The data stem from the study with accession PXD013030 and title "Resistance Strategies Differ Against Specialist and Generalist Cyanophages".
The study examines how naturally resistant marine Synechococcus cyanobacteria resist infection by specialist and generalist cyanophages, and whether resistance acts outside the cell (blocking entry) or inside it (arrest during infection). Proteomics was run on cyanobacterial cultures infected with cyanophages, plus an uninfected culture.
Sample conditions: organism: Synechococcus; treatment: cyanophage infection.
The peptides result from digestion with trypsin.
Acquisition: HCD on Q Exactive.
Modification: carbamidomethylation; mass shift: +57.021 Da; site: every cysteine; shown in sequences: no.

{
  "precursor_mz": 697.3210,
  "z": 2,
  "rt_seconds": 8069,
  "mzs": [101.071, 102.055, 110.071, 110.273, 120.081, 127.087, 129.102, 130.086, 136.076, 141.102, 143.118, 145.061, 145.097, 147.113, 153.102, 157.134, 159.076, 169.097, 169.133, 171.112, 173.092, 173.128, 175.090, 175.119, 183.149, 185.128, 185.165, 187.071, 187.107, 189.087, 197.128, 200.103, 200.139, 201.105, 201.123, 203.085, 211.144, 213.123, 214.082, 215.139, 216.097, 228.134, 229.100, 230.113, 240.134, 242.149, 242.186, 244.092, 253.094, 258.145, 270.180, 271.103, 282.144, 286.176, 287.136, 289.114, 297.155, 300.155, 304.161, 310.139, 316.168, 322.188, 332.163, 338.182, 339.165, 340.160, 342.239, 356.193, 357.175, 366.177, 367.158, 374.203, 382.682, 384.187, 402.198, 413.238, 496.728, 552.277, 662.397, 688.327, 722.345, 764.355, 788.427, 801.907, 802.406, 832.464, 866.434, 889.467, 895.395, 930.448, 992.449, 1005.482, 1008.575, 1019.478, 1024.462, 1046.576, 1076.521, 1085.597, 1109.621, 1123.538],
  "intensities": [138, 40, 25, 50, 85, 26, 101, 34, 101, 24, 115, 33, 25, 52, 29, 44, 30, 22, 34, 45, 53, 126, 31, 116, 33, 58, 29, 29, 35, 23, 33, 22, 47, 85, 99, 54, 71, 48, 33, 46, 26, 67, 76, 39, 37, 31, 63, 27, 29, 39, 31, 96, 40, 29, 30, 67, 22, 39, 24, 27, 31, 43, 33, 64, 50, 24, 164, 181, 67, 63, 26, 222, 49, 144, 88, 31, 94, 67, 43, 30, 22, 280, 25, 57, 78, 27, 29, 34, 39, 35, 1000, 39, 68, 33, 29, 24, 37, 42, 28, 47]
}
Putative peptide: GSSGLPMPDTEFR, 99%
Mods: none
Theoretical neutral mass: 1392.6344 Da
Error: -5.0 ppm
Bonds covered: 8 of 12
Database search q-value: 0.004
Order not shown by the fragments: G1-S2, S3-G4, P8-D9, T10-E11
Peak identities: y8 = 992.449 | y6 = 764.355 | a5 = 374.203 | b5-H2O = 384.187 | y1 = 175.119 | b4-H2O = 271.103 | y8++ = 496.728 | b5 = 402.198 | imm(F) = 120.081 | b4 = 289.114 | y4 = 552.277 | y6++ = 382.682 | y2 = 322.188 | imm(E) = 102.055 | internal-SGL = 258.145 | y7 = 895.395 | internal-SGL-H2O = 240.134 | b2 = 145.061 | b3-H2O = 214.082